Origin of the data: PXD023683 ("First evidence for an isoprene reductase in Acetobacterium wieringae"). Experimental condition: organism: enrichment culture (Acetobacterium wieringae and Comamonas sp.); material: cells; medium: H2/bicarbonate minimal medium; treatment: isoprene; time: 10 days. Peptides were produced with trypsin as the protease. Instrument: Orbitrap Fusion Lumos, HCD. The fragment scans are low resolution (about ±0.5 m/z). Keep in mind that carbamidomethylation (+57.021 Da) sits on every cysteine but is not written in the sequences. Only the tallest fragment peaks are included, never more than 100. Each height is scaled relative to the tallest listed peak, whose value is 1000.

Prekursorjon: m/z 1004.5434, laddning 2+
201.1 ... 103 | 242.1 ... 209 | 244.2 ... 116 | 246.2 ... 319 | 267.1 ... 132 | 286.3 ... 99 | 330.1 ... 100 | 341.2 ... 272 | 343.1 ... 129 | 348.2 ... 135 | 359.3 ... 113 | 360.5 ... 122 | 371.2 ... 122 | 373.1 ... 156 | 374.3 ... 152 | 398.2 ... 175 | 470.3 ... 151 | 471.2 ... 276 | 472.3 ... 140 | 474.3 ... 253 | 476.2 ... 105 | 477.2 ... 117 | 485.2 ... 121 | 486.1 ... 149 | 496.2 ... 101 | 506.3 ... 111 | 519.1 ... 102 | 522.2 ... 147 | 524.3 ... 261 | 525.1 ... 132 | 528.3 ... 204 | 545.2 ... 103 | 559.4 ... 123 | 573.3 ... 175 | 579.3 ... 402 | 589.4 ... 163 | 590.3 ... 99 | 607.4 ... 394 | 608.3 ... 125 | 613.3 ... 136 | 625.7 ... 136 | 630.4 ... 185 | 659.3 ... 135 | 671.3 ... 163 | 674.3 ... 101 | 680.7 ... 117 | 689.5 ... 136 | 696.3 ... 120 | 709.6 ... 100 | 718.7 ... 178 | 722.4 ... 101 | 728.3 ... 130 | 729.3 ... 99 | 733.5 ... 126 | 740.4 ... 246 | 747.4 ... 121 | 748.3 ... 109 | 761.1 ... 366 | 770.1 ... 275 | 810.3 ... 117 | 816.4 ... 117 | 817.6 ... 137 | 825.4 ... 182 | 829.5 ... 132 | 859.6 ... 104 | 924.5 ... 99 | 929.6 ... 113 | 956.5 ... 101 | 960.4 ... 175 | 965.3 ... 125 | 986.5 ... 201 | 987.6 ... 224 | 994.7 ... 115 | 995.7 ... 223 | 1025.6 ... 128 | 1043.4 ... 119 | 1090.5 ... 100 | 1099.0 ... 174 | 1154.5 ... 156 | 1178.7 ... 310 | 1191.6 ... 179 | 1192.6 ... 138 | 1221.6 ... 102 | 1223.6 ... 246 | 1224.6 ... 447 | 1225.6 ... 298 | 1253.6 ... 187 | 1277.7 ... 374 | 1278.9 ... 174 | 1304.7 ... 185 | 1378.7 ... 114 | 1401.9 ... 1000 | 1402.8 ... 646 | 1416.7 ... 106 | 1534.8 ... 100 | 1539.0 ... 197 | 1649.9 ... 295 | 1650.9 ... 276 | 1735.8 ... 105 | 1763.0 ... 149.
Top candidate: LQVEHPITEMVTGVDIVK
Probability: 99%
Chemical formula: C89H150N22O28S | Calculated mass: 2007.0711 Da | Matched intensity: 45% | Backbone bonds with an ion: 14 of 17
Labelled peaks:
y(2)	246.2
y(3)	359.3
y(4)	474.3
y(5)	573.3
y(6)	630.4
y(10)	1090.5
y(11)	1191.6
y(12)	1304.7
y(13)	1401.9
y(14)	1539.0
y(14)++	770.1
b(2)	242.1
b(3)	341.2
b(4)	470.3
b(5)	607.4
b(7)	817.6
b(10)	1178.7
b(11)	1277.7
b(12)	1378.7
b(14)	1534.8
b(15)	1649.9
b(16)	1763.0
y(14)-H2O++	761.1
b(5)-H2O	589.4
a(5)	579.3
precursor-H2O++	995.7
b(5) iso1	608.3
y(11) iso1	1192.6
b(11) iso1	1278.9
y(13) iso1	1402.8
b(15) iso1	1650.9